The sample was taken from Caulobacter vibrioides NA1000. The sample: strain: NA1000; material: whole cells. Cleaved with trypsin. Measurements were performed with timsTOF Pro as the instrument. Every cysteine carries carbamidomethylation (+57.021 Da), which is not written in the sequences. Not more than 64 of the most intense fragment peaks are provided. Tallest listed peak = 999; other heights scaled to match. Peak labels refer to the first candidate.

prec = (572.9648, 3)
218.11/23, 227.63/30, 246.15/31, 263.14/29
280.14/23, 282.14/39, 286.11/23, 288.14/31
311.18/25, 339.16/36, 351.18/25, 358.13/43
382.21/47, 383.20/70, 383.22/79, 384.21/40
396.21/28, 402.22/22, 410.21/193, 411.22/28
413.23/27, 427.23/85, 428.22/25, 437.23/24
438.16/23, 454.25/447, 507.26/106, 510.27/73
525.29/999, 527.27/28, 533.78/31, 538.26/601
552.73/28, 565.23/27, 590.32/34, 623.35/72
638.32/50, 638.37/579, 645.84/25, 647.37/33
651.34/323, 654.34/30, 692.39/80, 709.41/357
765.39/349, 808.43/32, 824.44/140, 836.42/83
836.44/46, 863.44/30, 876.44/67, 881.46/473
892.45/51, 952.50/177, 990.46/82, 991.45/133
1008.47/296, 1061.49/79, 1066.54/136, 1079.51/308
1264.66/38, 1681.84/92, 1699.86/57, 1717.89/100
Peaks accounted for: y4²⁺ at 227.63, y2 at 246.15, y5²⁺ at 263.14, AAH internal at 280.14, b3-NH3 at 282.14, y6-NH3²⁺ at 311.18, AAHA internal at 351.18, NAGD internal at 358.13, a4 at 382.21, y3 at 383.22, b4 at 410.21, QLNA internal at 427.23, y4-NH3 at 437.23, y4 at 454.25, a5 at 510.27, y5 at 525.29, y11²⁺ at 533.78, b5 at 538.26, y12²⁺ at 590.32, a6 at 623.35, y6 at 638.37, b6 at 651.34, y13²⁺ at 654.34, y7-NH3 at 692.39, y7 at 709.41, b7 at 765.39, a8 at 808.43, y8 at 824.44, b8 at 836.42, y9-H2O at 863.44, y9 at 881.46, y10 at 952.50, b10-H2O at 990.46, b10-NH3 at 991.45, b10 at 1008.47, b11-H2O at 1061.49, y11 at 1066.54, b11 at 1079.51
Suggested sequence: QVAE[Dehydrated]QLNAGDALAAHAR (0.85)
PTMs: dehydration on E4; Chemical formula: C72H117N25O24; Calculated monoisotopic mass: 1715.8703 Da; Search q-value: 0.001; From protein: Nodulin-21 / CCC1-related protein (CCNA_00754, A0A0H3C5H0); Residues: 118-134; Measured neutral mass: 1715.873 Da